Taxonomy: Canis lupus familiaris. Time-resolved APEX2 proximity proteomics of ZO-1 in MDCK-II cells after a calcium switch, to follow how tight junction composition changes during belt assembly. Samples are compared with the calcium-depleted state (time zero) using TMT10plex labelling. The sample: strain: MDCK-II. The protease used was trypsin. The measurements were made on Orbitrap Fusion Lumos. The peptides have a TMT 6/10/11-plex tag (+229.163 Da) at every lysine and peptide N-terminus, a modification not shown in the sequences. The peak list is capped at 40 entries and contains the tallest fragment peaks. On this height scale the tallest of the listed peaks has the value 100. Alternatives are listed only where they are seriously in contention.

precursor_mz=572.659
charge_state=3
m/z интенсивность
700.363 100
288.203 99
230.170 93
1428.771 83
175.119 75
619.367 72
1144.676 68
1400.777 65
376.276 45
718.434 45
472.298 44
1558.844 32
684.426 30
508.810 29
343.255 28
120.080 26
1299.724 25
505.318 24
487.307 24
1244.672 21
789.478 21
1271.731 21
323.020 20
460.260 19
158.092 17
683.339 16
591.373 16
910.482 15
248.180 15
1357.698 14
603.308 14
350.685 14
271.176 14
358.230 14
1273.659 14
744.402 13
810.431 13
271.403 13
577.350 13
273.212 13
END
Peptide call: LEFVAARPGEELR
Match confidence: 0.99
Other possibilities: none
Modified residues: only the fixed ones; Calculated mass: 1714.9569 Da; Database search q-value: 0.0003; Measured neutral mass: 1714.955 Da; Order taken from the database: A6-R7, G9-E10
Annotation:
- 120.080: imm(F)
- 158.092: y1-NH3
- 175.119: y1
- 230.170: whole tag
- 271.176: y2-NH3
- 288.203: y2
- 343.255: b1
- 350.685: y6²⁺
- 472.298: b2
- 508.810: b7²⁺
- 591.373: a3
- 603.308: y5
- 619.367: b3
- 683.339: y6-NH3
- 700.363: y6
- 718.434: b4
- 789.478: b5
- 910.482: y8-NH3
- 1244.672: y11
- 1271.731: a10
- 1299.724: b10
- 1400.777: a11
- 1428.771: b11